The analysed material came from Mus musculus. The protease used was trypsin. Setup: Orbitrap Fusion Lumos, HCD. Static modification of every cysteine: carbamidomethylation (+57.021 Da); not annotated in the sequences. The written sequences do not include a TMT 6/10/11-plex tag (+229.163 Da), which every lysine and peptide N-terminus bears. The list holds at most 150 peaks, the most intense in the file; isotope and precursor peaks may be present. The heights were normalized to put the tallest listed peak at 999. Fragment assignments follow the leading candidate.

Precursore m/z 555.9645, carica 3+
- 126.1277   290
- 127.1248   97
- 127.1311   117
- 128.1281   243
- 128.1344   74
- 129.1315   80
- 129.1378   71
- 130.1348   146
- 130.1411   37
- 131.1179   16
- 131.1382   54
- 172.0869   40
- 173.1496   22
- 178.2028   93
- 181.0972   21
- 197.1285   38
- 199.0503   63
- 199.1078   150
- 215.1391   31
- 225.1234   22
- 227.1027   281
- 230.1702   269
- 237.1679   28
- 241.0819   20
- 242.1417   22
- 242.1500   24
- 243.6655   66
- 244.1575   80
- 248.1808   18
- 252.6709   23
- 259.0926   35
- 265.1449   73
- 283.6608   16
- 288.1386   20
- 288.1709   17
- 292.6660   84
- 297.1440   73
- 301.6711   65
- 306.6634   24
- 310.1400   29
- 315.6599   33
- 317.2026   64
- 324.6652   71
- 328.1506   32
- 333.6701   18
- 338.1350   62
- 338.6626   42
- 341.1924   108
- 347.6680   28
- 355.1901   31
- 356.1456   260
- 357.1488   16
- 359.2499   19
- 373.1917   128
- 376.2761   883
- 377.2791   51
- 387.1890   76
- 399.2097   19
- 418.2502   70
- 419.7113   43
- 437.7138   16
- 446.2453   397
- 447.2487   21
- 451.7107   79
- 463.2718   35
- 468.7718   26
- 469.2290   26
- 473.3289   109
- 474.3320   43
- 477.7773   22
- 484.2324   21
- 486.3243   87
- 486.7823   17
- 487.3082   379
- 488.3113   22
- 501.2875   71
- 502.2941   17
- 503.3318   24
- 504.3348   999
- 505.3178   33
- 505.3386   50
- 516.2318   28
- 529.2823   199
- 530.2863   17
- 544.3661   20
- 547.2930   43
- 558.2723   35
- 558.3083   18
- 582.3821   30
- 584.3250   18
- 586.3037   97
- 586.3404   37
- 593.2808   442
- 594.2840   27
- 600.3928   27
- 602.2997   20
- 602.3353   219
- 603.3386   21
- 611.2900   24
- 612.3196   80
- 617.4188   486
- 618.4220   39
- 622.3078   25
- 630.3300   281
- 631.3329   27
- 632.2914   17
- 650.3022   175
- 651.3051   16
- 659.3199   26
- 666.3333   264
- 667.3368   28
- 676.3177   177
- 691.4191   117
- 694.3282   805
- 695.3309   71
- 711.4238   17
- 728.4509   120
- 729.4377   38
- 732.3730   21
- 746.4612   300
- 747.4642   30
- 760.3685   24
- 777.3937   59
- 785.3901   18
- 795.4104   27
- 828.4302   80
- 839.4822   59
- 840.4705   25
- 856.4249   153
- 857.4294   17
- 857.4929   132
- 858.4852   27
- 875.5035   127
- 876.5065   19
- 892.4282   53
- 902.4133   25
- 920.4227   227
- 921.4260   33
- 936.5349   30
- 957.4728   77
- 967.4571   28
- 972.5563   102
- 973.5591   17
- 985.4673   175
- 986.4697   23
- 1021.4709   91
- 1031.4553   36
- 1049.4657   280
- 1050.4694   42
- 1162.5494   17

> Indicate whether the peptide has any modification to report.
Yes. What should be reported: oxidation on M3.

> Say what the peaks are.
376.2761,y(1)
504.3348,y(2)
252.6709,y(2)^2
617.4188,y(3)
746.4612,y(4)
875.5035,y(5)
972.5563,y(6)
486.7823,y(6)^2
317.2026,b(1)
446.2453,b(2)
593.2808,b(3)
694.3282,b(4)
920.4227,b(6)
1049.4657,b(7)
1162.5494,b(8)
359.2499,y(1)-NH3
486.3243,y(2)-H2O
487.3082,y(2)-NH3
244.1575,y(2)-NH3^2
600.3928,y(3)-NH3
728.4509,y(4)-H2O
729.4377,y(4)-NH3
857.4929,y(5)-H2O
858.4852,y(5)-NH3
477.7773,y(6)-H2O^2
666.3333,y(9)-H2O^2
529.2823,b(3)-CH4SO
630.3300,b(4)-CH4SO
676.3177,b(4)-H2O
856.4249,b(6)-CH4SO
902.4133,b(6)-H2O
985.4673,b(7)-CH4SO
1031.4553,b(7)-H2O
418.2502,a(2)
892.4282,a(6)
1021.4709,a(7)
181.0972,int TP-H2O
199.1078,int TP
227.1027,int PE
241.0819,int EE-H2O
242.1500,int LQ
259.0926,int EE
310.1400,int TPE-H2O
328.1506,int TPE
338.1350,int PEE-H2O
356.1456,int PEE
469.2290,int PEEL
230.1702,tag ion
126.1277,tag reporter
127.1248,tag reporter
127.1311,tag reporter
128.1281,tag reporter
128.1344,tag reporter
129.1315,tag reporter
129.1378,tag reporter
130.1348,tag reporter
130.1411,tag reporter
131.1382,tag reporter
357.1488,int PEE isotope
377.2791,y(1) isotope
447.2487,b(2) isotope
488.3113,y(2)-NH3 isotope
505.3386,y(2) isotope
530.2863,b(3)-CH4SO isotope
594.2840,b(3) isotope
618.4220,y(3) isotope
631.3329,b(4)-CH4SO isotope
695.3309,b(4) isotope
747.4642,y(4) isotope
857.4294,b(6)-CH4SO isotope
876.5065,y(5) isotope
921.4260,b(6) isotope
973.5591,y(6) isotope
986.4697,b(7)-CH4SO isotope
1050.4694,b(7) isotope

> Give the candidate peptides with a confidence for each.
SEM[+15.9949]TPEELQK (confidence 99%)

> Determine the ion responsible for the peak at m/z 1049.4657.
m/z 1049.4657 is due to b(7), that is, the first 7 residues (SEMTPEE), charge 1+.